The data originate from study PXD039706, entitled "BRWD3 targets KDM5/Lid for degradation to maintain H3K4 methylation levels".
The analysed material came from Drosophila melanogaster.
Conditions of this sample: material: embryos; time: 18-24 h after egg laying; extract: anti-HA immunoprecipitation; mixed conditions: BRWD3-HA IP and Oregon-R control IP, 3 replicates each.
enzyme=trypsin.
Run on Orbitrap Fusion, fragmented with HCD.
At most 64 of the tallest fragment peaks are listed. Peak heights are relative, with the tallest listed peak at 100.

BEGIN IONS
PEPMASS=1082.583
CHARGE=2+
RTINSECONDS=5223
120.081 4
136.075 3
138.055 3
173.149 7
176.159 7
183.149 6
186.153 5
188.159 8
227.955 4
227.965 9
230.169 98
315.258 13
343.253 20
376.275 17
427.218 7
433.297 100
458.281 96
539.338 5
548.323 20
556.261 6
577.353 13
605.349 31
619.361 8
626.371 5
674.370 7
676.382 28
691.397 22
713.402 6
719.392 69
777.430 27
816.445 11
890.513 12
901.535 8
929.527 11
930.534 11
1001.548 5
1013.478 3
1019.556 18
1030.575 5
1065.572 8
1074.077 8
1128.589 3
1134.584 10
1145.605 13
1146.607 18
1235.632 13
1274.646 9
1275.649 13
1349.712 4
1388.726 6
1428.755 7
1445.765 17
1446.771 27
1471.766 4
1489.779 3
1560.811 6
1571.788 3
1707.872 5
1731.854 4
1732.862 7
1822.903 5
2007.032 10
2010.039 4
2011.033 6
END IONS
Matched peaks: 376.275 is y1 +K[+229.1629], 433.297 is y2 +G, 548.323 is y3 +D, 619.361 is y4 +A, 676.382 is y5 +G, 777.430 is y6 +T, 890.513 is y7 +L, 1019.556 is y8 +E, 1134.584 is y9 +D, 1235.632 is y10 +T, 1445.765 is y12 +PL, 343.253 is b1 +[+229.1629]-L, 458.281 is b2 +D, 605.349 is b3 +F, 719.392 is b4 +N, 816.445 is b5 +P, 929.527 is b6 +L, 1030.575 is b7 +T, 1145.605 is b8 +D, 1274.646 is b9 +E, 1731.854 is b14, 1001.548 is y8-18, 315.258 is a1, 577.353 is a3, 691.397 is a4, 901.535 is a6, 427.218 is int. PLTD, 556.261 is int. PLTDE, 120.081 is imm. F, 230.169 is tag ion, 930.534 is b6 iso1, 1146.607 is b8 iso1, 1275.649 is b9 iso1, 1446.771 is y12 iso1, 1732.862 is b14 iso1
First choice: [+229.1629]-LDFNPLTDELTGADGK[+229.1629]
ID confidence: 99%
Could also be: none in contention
Molecular formula: C90[13C]8H156N20[15N]2O32
Matched intensity: 83%
Bonds covered: 15 of 15
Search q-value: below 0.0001
Protein match: Aconitate hydratase, mitochondrial (mAcon1, Q9VIE8)
Measured neutral mass: 2163.151 Da